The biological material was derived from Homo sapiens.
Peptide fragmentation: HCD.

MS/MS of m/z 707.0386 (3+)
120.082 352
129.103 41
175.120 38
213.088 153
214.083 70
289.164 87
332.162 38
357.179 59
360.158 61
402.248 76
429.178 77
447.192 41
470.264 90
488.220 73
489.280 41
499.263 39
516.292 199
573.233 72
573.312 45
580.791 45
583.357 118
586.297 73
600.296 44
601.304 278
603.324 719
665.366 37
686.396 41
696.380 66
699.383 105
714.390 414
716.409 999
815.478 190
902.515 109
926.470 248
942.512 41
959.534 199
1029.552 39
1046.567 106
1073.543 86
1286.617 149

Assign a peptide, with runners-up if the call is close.
MPTSAILPDFSGSVISNIRN
Posterior probability: 0.99
Close rivals: none

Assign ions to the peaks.
716.41,y6
603.32,y5
714.39,b7
120.08,immonium F
601.30,b6
926.47,b9
959.53,y9
516.29,y4
815.48,y7
213.09,PD internal
1286.62,b13-H2O
902.52,y8
1046.57,y10
699.38,y6-NH3
470.26,PTSAI internal
289.16,y2
1073.54,b10
402.25,y3
586.30,y5-NH3
488.22,b5
696.38,b7-H2O
360.16,PDF internal
357.18,PTSA internal
573.31,a6
447.19,PDFS internal
686.40,a7
942.51,y9-NH3
499.26,y4-NH3

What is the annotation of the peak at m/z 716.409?
The peak at m/z 716.409 belongs to y6, i.e. the last 6 residues (ISNIRN), charge 1+.

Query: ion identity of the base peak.
m/z 716.409 is assigned as y6, that is, the last 6 residues (ISNIRN), charge 1+.

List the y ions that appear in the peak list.
y2, y3, y4, y5, y6, y7, y8, y9 and y10.

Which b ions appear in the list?
b5, b6, b7, b9 and b10.